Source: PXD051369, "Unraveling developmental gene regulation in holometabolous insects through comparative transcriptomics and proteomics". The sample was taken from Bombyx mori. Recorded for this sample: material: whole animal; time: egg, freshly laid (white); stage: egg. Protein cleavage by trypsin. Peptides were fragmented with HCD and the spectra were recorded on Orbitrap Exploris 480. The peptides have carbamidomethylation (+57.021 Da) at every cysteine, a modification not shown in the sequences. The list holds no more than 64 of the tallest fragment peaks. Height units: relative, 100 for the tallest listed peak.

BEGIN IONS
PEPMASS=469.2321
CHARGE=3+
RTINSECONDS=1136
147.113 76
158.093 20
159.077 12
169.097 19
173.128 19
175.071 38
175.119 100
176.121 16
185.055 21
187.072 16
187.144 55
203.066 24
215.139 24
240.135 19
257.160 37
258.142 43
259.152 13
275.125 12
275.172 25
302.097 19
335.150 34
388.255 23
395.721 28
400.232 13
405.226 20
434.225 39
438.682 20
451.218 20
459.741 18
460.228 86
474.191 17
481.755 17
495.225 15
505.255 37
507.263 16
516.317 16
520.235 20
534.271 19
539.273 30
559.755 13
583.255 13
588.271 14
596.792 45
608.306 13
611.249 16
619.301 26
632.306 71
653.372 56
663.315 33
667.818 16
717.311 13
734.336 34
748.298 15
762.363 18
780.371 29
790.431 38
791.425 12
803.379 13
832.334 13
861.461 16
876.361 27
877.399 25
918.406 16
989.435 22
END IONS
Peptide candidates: {"AAADDTAHHQLQK": 0.99}
PTMs: none
Theoretical neutral mass: 1404.6746 Da
Observed mass: 1404.674 Da
Explained peaks:
147.113: y1
257.160: y2-H2O
258.142: y2-NH3
275.172: y2
302.097: int ADD
388.255: y3
395.721: y6++
481.755: y8++
507.263: int HQLQ
516.317: y4
539.273: y9++
588.271: y10-NH3++
596.792: y10++
632.306: y11++
653.372: y5
667.818: y12++
790.431: y6
861.461: y7